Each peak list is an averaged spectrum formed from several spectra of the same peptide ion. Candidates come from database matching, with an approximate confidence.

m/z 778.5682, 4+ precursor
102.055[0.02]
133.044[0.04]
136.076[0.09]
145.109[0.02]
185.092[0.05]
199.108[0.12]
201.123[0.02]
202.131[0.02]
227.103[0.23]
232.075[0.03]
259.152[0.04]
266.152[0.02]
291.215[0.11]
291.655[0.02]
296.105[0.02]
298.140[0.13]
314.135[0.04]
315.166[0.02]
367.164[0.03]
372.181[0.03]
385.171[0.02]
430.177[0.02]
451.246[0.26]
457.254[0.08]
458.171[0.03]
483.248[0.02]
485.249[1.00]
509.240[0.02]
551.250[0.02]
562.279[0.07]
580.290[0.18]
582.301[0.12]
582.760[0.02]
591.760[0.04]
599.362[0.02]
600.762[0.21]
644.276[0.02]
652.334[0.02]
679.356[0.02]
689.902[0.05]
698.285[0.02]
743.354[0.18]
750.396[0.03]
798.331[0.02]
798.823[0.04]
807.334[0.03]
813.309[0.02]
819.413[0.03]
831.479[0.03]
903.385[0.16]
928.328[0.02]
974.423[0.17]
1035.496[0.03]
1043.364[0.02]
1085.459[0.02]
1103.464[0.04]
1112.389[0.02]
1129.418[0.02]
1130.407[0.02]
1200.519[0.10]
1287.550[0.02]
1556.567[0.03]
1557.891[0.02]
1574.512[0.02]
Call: [iTRAQ4plex]-GGPEPPAS[Phospho]SEM[Oxidation]DDNSLSPEAC[Carbamidomethyl]YEC[Carbamidomethyl]K[iTRAQ4plex] (60%); or [iTRAQ4plex]-GGPEPPASS[Phospho]EM[Oxidation]DDNSLSPEAC[Carbamidomethyl]YEC[Carbamidomethyl]K[iTRAQ4plex] (35%)
Localization is not certain.
Taxon: Mus musculus
Peaks accounted for for the first candidate: {"b4+": 485.249, "y2+": 451.246, "internal-PE": 227.103, "y8++": 600.762, "y3+": 580.290, "y4+": 743.354, "y6+": 974.423, "y5+": 903.385, "internal-PEA": 298.140, "internal-PE-CO": 199.108, "b5+": 582.301, "y1+": 291.215, "y8+": 1200.519, "Imm-Y": 136.076, "a4+": 457.254, "y3-H2O+": 562.279, "internal-SP": 185.092, "y8-H2O++": 591.760, "y7+": 1103.464, "Imm-C(cam)": 133.044, "internal-SPE": 314.135, "b2+": 259.152, "b7+": 750.396, "internal-AC[Carbamidomethyl]": 232.075, "b10-H3PO4+": 1035.496, "y4++": 372.181, "b8-H3PO4+": 819.413, "internal-PEAC[Carbamidomethyl]": 458.171, "internal-SPEA": 385.171, "y9+": 1287.550, "cleaved tag": 145.109, "y9++": 644.276, "internal-NSL": 315.166, "b1+": 202.131, "Imm-E": 102.055, "internal-SL": 201.123, "b6+": 679.356, "internal-PPA": 266.152, "y7-H2O+": 1085.459}

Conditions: Sample species: Mus musculus. Spectra were acquired by HCD fragmentation.